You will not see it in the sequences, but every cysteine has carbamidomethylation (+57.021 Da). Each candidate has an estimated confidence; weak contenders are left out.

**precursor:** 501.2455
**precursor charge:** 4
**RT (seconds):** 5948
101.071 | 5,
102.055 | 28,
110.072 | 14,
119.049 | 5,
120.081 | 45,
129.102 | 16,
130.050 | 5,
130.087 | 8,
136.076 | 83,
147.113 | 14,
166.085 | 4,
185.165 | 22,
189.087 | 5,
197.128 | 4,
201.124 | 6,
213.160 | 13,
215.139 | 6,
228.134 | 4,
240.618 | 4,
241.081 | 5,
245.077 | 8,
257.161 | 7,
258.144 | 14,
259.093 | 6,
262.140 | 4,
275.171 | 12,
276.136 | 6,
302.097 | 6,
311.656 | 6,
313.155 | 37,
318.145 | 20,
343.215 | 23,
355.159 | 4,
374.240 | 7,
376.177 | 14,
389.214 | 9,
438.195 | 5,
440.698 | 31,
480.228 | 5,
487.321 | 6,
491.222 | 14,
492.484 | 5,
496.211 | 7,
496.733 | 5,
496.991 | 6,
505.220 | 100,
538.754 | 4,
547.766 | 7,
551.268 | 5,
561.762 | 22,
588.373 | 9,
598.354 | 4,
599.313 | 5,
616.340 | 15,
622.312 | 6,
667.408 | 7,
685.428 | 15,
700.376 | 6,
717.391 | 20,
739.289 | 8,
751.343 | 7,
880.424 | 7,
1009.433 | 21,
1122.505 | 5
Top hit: DARHAAEEEIYTNLNQK
How sure: secure
Calculated mass: 2000.9552 Da; Precursor mass error: -1.1 ppm; Share of listed intensity explained: 59%; Cleavages seen: 12 of 16; Protein: Exocyst complex component 6B (EXOC6B, Q9Y2D4); Protein positions: 601-617; Order taken from the database: D1-H4, N13-L14
Peak assignments:
Q immonium 101.07
E immonium 102.06
H immonium 110.07
y1-H2O 129.10
y1-NH3 130.09
Y immonium 136.08
y1 147.11
internal-NL 228.13
b4²⁺ 240.62
internal-EE-H2O 241.08
y2-H2O 257.16
y2-NH3 258.14
internal-EE 259.09
y2 275.17
b5²⁺ 276.14
b6²⁺ 311.66
b7²⁺ 376.18
y3 389.21
b8²⁺ 440.70
b4 480.23
b9-H2O²⁺ 496.21
precursor-NH3⁴⁺ 496.99
b9²⁺ 505.22
b5 551.27
b10²⁺ 561.76
y5-NH3 599.31
y5 616.34
y6 717.39
b7 751.34
b9 1009.43

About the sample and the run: Sample origin: Homo sapiens. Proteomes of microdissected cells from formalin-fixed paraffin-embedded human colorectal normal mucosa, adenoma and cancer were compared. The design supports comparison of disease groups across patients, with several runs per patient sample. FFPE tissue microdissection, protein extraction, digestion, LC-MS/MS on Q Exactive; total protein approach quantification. Digestion of the proteins employed trypsin. Frag. method: HCD.